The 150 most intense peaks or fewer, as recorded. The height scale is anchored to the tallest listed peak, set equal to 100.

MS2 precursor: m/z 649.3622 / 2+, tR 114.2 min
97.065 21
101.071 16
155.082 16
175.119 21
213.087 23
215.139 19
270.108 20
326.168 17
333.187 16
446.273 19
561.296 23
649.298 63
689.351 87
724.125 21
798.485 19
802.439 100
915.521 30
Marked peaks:
ion	m/z
y1	175.119
y3	333.187
y4	446.273
y5	561.296
y6	689.351
y7	802.439
y8	915.521
GP internal	155.082
PD internal	213.087
GPD internal	270.108
PDL internal	326.168
immonium Q	101.071
Best candidate: LGPDLLQDIASR
Confidence: confident
Modifications: none; Molecular formula: C56H96N16O19; Theoretical neutral mass: 1296.7038 Da; Precursor error: +4.7 ppm; Explained intensity: 73%; Order taken from the database: L1-D4, A10-S11

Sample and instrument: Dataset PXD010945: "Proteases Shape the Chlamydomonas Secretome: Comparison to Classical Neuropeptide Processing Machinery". The sample was obtained from Chlamydomonas reinhardtii. Sample details: material: soluble secretome of mating gametes; extract: SDS-PAGE gel slice, tryptic digest. The proteins were cleaved with trypsin. Note that the instrument was Orbitrap Fusion.